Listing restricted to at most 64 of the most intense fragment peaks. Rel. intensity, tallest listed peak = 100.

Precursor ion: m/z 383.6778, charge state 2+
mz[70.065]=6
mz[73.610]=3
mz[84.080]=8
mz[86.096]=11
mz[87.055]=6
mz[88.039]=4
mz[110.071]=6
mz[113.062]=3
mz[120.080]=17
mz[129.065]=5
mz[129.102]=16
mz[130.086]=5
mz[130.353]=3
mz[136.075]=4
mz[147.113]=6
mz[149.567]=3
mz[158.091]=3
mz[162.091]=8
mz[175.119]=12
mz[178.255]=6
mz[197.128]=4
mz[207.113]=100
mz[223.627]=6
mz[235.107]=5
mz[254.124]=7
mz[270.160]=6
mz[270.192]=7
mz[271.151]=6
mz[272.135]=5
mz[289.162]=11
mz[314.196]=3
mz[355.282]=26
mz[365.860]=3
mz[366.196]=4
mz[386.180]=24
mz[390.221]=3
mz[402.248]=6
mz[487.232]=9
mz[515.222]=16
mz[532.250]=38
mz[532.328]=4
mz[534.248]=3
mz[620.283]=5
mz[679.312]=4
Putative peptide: SFGEGNR - 90%
Modifications: none; Elemental formula: C31H47N11O12; Monoisotopic mass: 765.3406 Da; Precursor mass error: +0.6 ppm; Bonds covered: 4 of 6; Specificity: one end was not made by the enzyme
Matched peaks:
- 207.11: a(2)+
- 532.25: y(5)+
- 120.08: immonium F
- 515.22: y(5)-NH3+
- 175.12: y(1)+
- 289.16: y(2)+
- 271.15: y(2)-H2O+
- 87.06: immonium N
- 235.11: b(2)+
- 272.14: y(2)-NH3+
- 679.31: y(6)+
- 158.09: y(1)-NH3+

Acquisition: Recorded for this sample: organism: Saccharomyces cerevisiae. The proteins had been digested by trypsin. Which fragmentation method? HCD.